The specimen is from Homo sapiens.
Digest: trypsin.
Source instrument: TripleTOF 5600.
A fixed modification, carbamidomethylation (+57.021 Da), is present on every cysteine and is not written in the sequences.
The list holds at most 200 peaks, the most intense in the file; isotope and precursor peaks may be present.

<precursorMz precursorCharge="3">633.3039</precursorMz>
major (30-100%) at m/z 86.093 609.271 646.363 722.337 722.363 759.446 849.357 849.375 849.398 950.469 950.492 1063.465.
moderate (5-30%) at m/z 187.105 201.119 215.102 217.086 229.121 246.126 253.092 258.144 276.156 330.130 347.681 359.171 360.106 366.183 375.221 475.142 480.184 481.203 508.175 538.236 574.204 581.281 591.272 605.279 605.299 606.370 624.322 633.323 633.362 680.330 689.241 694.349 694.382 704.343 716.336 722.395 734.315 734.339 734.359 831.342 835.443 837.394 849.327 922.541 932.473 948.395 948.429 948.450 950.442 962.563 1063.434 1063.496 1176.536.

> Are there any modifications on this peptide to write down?
No, none to report.

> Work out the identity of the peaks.
229.121: b2, 258.144: y2-H2O, 276.156: y2, 330.130: int DVD, 360.106: int DED, 366.183: b3, 375.221: y3, 481.203: b4, 538.236: b5, 605.279: y5, 609.271: b6, 704.343: b7-H2O, 722.337: b7, 734.315: y6, 831.342: y7-H2O, 835.443: b8, 849.357: y7, 932.473: b9-H2O, 948.429: y8, 950.469: b9, 1063.434: y9, 1176.536: y10

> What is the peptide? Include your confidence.
LDHDGAILDVDEDDVEK - confident

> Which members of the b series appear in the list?
b2, b3, b4, b5, b6, b7, b8 and b9.

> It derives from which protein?
Unconventional myosin-XVIIIa (MYO18A, Q92614), residues 382 to 398.

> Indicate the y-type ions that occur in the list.
y2, y3, y5, y6, y7, y8, y9 and y10.